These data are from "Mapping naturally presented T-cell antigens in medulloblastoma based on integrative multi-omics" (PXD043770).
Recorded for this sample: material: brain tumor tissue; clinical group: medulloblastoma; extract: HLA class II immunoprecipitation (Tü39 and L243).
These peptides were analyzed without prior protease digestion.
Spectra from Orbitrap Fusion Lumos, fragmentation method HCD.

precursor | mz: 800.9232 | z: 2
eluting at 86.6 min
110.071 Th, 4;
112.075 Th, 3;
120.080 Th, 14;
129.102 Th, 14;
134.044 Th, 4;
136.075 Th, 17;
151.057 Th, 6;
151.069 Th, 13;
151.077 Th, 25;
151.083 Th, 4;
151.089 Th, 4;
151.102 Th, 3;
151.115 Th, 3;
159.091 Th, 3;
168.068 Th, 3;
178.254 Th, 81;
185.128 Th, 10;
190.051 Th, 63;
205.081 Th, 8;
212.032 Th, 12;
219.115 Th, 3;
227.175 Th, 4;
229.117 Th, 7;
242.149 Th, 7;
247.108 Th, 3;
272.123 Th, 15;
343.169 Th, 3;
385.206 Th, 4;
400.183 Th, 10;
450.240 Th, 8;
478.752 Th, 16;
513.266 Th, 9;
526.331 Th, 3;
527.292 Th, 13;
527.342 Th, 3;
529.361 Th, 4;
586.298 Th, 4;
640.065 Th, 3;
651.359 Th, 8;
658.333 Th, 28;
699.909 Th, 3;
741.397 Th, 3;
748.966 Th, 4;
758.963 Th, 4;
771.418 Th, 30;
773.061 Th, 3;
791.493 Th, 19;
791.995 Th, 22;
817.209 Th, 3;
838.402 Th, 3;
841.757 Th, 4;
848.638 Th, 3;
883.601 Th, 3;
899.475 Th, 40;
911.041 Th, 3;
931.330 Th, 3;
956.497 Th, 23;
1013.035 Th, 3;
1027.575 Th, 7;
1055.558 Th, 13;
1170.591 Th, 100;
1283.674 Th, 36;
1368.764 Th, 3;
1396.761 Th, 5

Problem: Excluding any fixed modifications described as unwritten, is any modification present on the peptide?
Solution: No.

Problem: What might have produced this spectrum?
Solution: DARALMLQGVDLLAD
Confidence: firm, 99%

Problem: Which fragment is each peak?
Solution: y1 = 134.044; int. AL = 185.128; y2 = 205.081; int. LL = 227.175; int. DL = 229.117; int. LQ = 242.149; int. GVD = 272.123; b3 = 343.169; int. GVDL = 385.206; int. QGVD = 400.183; b8++ = 450.240; b9++ = 478.752; b5 = 527.292; b6 = 658.333; b7 = 771.418; b8 = 899.475; b9 = 956.497; a10 = 1027.575; b10 = 1055.558; b11 = 1170.591; b12 = 1283.674; a13 = 1368.764; b13 = 1396.761

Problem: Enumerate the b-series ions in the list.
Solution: b3, b5, b6, b7, b8, b9, b10, b11, b12 and b13.

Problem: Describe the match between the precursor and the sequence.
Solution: Computed m/z 800.9218, giving +1.8 ppm error.

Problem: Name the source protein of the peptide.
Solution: 60 kDa heat shock protein, mitochondrial (HSPD1, P10809), residues 35 to 49.

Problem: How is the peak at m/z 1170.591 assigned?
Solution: The identity of the m/z 1170.591 peak is b11: the first 11 residues (DARALMLQGVD), charge 1+.